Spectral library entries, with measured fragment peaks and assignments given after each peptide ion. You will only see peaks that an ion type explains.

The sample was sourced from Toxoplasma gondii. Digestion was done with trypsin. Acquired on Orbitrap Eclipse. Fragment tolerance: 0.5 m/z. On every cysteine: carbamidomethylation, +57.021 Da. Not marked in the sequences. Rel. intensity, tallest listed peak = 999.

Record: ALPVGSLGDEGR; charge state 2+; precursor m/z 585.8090
86.10 421 Imm-L/I
157.13 285 a2 or y1-18
175.15 235 y1
185.11 284 b2
361.27 218 y3
493.83 999 y10^2
533.27 198 y5
646.33 302 y6
790.47 719 y8
791.42 167 y8 isotope
872.46 171 y9-17
889.50 273 y9
986.53 243 y10
Match probability: 0.99

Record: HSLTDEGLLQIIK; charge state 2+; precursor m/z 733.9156
129.12 582 y1-18
147.05 492 y1
225.11 440 b2
242.17 296 y2-18
260.21 311 y2
421.20 297 b4-18
439.22 305 b4
724.73 999 precursor-18^2
853.48 476 b8
Match probability: 0.99

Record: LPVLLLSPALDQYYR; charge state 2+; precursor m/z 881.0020
136.10 103 Imm-Y
175.14 105 y1
183.19 242 a2
211.14 390 b2
282.22 99 a3
310.22 795 b3
395.35 337 a4
423.36 835 b4
424.30 286 b4 isotope
508.51 234 a5
536.42 643 b5
537.43 249 b5 isotope
621.47 210 a6
629.54 300 y4
630.51 122 y4 isotope
649.59 195 b6
815.69 101 b8-18 or y14-18^2
1025.65 999 y8
1026.65 716 y8 isotope
1112.69 989 y9
1113.68 779 y9 isotope
1225.78 754 y10
1338.81 494 y11
1339.87 410 y11 isotope
1451.92 297 y12
1452.91 207 y12 isotope
Match probability: 0.99

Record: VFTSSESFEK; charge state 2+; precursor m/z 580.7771
120.14 779 Imm-F
129.07 383 y1-18
147.10 108 y1
219.17 696 a2
247.14 205 b2
423.24 108 y3
510.36 142 y4
522.50 219 b5 or y9-18^2
571.77 280 precursor-18^2
639.45 112 y5
726.38 216 y6
813.47 231 y7
914.55 999 y8
915.61 444 y8 isotope
1061.60 108 y9
Match probability: 0.99

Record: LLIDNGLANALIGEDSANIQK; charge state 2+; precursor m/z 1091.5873
227.22 581 b2
502.31 273 y4
573.32 239 y5
608.44 228 b6-18
609.37 300 b6-17
626.42 203 b6
660.51 287 y6
687.26 259 y13^2
775.44 261 y7
886.51 251 y8-18
907.60 209 b9-17
961.62 999 y9
962.50 349 y9 isotope
995.64 203 b10
1074.71 536 y10
1075.63 221 y10 isotope
1082.81 313 precursor-18^2
1258.77 281 y12
1372.85 381 y13
1373.87 308 y13 isotope
1443.92 521 y14
1444.99 344 y14 isotope
Match probability: 0.99